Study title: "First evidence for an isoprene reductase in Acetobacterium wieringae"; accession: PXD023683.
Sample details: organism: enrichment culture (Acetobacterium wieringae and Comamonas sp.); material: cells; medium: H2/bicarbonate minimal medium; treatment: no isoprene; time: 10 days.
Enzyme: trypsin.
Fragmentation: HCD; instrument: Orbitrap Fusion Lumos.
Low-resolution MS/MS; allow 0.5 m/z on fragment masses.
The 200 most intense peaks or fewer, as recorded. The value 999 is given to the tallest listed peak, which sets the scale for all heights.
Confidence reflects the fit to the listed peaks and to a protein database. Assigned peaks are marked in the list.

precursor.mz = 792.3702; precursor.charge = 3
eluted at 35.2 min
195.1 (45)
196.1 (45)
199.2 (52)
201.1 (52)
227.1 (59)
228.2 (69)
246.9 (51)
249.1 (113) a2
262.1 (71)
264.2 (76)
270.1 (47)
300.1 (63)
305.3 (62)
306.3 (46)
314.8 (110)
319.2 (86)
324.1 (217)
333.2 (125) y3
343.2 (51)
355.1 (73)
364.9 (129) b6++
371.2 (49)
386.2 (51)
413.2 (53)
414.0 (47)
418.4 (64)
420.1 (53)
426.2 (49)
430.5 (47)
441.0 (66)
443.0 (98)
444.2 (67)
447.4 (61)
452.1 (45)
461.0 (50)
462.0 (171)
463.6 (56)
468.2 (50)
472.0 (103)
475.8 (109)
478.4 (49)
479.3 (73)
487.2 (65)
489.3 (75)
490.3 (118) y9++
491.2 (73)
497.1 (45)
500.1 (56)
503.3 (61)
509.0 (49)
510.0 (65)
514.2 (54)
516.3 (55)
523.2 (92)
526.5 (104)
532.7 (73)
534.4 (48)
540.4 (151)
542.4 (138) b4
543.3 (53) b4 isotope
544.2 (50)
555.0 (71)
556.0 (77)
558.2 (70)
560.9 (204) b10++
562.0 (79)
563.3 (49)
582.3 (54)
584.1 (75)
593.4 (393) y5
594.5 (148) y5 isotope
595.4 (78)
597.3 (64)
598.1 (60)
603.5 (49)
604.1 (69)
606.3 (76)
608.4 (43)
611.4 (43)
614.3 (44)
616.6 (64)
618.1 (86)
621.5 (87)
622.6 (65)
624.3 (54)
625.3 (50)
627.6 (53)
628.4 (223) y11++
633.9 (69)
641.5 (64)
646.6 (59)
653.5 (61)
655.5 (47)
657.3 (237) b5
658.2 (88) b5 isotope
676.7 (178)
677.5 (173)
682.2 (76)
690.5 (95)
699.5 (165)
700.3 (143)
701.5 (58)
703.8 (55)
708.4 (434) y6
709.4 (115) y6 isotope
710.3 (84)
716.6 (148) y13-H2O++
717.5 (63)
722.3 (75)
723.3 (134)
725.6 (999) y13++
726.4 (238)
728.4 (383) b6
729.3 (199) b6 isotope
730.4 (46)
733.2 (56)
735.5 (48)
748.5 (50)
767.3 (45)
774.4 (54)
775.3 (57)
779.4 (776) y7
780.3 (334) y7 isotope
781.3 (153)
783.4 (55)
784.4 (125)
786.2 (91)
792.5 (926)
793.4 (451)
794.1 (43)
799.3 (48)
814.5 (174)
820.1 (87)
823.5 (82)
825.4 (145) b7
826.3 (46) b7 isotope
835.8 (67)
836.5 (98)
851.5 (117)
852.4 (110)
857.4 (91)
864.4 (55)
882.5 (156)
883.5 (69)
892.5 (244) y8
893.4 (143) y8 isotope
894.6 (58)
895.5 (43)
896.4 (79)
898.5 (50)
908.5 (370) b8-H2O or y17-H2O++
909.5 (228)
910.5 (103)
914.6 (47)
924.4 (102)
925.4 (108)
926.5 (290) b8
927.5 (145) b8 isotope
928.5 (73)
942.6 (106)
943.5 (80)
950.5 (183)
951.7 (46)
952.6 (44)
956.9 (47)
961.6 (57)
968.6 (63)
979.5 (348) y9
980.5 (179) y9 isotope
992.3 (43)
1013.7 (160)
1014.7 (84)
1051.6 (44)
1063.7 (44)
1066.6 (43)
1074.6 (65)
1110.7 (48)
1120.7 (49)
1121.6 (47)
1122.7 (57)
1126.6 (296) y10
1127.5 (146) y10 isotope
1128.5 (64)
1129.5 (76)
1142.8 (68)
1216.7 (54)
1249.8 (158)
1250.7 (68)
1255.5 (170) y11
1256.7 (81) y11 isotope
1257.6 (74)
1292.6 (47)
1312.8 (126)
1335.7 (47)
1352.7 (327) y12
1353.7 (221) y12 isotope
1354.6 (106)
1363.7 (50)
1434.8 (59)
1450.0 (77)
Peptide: YIQHDAPTPPEFSLADMEASR
Confidence: very strong, 99%
Modifications: none
Molecular formula: C104H155N27O35S
Calculated mass: 2374.0900 Da
Share of listed intensity explained: 38%
Bonds covered: 14 of 20
Order not shown by the fragments: Y1-H4, M17-E18, A19-R21